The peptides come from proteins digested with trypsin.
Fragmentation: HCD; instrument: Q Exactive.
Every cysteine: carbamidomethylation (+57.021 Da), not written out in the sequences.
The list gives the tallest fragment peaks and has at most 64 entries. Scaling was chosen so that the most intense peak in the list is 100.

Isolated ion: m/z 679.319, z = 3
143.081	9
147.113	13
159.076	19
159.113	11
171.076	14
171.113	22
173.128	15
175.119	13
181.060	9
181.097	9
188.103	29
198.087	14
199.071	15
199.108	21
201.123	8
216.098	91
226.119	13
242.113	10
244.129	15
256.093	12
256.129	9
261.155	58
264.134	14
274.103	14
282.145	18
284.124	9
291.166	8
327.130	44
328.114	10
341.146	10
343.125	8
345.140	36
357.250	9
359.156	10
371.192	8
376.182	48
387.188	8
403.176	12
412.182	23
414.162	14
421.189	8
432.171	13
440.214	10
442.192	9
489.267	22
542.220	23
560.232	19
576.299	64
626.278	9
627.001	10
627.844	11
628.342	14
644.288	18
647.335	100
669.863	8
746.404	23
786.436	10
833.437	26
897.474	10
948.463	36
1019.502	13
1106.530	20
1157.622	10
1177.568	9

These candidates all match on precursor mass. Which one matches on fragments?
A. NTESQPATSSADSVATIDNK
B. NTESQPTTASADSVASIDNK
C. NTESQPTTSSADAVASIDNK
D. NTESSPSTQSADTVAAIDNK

NTESQPTTASADSVASIDNK, choice B. How many b and y ions does each candidate match? 8 for A, 16 for B, 12 for C and 7 for D.

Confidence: 99%
Peaks accounted for: 147.113 = y1; 261.155 = y2; 376.182 = y3; 489.267 = y4; 576.299 = y5; 647.335 = y6; 746.404 = y7; 833.437 = y8; 948.463 = y9; 1019.502 = y10; 1106.530 = y11; 1177.568 = y12; 216.098 = b2; 345.140 = b3; 432.171 = b4; 560.232 = b5; 244.129 = y2-NH3; 359.156 = y3-NH3; 198.087 = b2-H2O; 199.071 = b2-NH3; 327.130 = b3-H2O; 328.114 = b3-NH3; 414.162 = b4-H2O; 542.220 = b5-H2O; 188.103 = a2; 159.076 = int. AS; 171.113 = int. VA; 173.128 = int. SI-CO; 181.097 = int. PT-H2O; 199.108 = int. PT; 201.123 = int. SI; 226.119 = int. QP; 256.093 = int. SAD-H2O; 274.103 = int. SAD; 371.192 = int. PTTA; 387.188 = int. ASID; 442.192 = int. ESQP